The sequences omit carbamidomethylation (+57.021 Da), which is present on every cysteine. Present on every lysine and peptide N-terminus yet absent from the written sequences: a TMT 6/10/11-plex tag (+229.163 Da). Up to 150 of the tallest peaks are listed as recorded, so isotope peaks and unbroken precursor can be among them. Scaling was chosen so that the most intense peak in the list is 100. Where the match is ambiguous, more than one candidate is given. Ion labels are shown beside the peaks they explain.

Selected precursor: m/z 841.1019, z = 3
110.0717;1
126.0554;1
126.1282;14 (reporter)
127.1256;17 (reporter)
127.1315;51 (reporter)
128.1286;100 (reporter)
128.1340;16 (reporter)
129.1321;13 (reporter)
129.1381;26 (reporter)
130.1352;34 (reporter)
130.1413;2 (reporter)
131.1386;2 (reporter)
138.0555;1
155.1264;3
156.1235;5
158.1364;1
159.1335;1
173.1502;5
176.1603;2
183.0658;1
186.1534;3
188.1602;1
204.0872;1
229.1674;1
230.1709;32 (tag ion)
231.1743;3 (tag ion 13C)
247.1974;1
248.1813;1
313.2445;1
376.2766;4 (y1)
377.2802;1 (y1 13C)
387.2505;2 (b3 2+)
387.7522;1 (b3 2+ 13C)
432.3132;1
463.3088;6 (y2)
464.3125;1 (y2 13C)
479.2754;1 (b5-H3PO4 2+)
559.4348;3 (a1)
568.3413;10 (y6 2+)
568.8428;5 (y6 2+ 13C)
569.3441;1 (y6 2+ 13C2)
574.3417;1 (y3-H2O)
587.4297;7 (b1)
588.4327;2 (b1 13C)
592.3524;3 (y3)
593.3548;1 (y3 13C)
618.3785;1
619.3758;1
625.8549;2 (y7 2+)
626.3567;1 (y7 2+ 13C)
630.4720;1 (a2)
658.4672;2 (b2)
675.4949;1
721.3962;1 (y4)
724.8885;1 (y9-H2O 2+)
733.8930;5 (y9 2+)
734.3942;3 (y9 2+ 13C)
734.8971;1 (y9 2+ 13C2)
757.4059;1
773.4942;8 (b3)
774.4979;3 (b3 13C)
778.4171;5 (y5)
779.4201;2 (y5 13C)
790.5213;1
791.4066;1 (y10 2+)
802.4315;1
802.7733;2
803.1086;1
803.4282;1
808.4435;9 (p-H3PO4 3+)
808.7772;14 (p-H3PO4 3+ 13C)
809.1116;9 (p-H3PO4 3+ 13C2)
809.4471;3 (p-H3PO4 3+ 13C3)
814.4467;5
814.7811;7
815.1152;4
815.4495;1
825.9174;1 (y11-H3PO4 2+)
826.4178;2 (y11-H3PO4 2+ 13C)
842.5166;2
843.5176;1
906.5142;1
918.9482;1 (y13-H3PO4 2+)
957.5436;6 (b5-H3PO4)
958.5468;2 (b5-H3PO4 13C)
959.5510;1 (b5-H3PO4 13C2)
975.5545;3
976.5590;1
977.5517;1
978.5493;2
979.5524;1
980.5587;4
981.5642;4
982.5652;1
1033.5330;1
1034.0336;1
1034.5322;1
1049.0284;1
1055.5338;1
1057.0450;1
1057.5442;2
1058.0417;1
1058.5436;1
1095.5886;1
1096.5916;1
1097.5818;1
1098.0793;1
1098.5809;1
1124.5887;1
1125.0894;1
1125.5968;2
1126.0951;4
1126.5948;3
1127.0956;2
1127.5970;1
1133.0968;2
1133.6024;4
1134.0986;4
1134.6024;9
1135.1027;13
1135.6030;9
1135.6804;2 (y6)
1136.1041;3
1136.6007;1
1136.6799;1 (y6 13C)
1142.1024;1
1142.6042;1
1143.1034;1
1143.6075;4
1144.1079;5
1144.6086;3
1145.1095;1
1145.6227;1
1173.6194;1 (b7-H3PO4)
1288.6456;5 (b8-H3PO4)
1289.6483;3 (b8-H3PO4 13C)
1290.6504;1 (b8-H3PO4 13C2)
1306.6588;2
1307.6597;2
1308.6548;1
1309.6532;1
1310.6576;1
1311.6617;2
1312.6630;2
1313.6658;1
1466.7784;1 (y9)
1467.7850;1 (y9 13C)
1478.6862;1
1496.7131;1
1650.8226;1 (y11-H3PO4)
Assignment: KADS[Phospho]DSEDKGEESK (60%); or KADSDS[Phospho]EDKGEESK (35%)
From protein: Chromobox protein homolog 1 (Cbx1, P83917) | Location: 86-99

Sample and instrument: Organism of origin: Mus musculus. Conditions of this sample: strain: C57BL/6J; material: pancreatic islets.